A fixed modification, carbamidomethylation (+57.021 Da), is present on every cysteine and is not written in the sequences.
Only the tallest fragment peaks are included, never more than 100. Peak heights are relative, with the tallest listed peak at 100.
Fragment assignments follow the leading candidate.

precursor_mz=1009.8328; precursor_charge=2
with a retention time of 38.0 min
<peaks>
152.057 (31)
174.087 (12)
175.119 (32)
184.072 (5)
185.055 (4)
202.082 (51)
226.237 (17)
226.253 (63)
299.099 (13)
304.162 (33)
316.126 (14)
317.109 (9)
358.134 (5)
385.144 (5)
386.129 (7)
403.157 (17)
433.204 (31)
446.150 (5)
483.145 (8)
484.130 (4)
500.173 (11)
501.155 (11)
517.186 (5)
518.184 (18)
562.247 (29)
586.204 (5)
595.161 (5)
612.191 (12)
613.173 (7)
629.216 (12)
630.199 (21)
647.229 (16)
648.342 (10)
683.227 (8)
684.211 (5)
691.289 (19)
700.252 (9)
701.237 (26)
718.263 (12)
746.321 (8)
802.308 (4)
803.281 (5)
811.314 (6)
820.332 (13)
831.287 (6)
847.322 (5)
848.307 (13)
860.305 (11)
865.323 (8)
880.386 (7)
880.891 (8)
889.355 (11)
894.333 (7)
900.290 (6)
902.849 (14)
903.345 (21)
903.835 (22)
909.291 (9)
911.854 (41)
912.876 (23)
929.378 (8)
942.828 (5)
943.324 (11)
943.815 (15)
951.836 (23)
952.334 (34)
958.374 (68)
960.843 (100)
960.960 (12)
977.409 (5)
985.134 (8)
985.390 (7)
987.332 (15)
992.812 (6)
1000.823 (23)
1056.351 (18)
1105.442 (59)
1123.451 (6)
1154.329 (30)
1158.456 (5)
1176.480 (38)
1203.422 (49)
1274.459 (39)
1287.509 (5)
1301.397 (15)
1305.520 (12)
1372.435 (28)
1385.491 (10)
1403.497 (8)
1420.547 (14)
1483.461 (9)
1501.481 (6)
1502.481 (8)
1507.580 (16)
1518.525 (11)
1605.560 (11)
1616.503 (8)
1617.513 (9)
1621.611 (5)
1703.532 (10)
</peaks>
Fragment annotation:
174.09,a2
175.12,y1
184.07,b2-H2O
185.06,b2-NH3
202.08,b2
299.10,b3-NH3
304.16,y2
316.13,b3
317.11,NSD internal
385.14,b4-H2O
386.13,b4-NH3
403.16,b4
433.20,y3
446.15,NSDE internal
500.17,b5-H2O
501.16,b5-NH3
518.18,b5
562.25,y4
629.22,b6-H2O
630.20,b6-NH3
647.23,b6
691.29,y5
700.25,b7-H2O
701.24,b7-NH3
718.26,b7
803.28,y13-H3PO4 2+
820.33,y6
847.32,b8-H2O
848.31,b8-NH3
860.31,y14-H3PO4 2+
889.36,y7-H3PO4
900.29,y14-H2O 2+
909.29,y14 2+
960.84,precursor-H3PO4 2+
987.33,y7
1000.82,precursor-H2O 2+
1056.35,y8-H3PO4
1154.33,y8
1203.42,y9-H3PO4
1274.46,y10-H3PO4
1301.40,y9
1372.44,y10
1403.50,y11-H3PO4
1483.46,y11-H2O
1501.48,y11
1502.48,y11 isotope
1518.53,y12-H3PO4
1605.56,y13-H3PO4
1616.50,y12
1617.51,b14-H3PO4
1703.53,y13
First choice: NSNSDEAFS[Phospho]S[Phospho]EEEEER
How sure: secure
Alternatives: none close
Modified residues: phosphorylation on S9 and phosphorylation on S10
Molecular formula: C72H109N21O43P2
Mass error: +2.3 ppm
Intensity explained: 55%
Bond coverage: 14 of 15
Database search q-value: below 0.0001
Precursor neutral mass: 2017.651 Da

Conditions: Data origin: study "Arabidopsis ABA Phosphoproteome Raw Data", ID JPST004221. The sample under study is from Arabidopsis thaliana. Conditions of this sample: strain: Col-0; genotype: wild type; material: root; treatment: abscisic acid (ABA); dose: 50 µM; time: 0 min; extract: phosphopeptide enrichment (HAMMOC). Digested with trypsin. How were the spectra acquired? On Q Exactive, using HCD.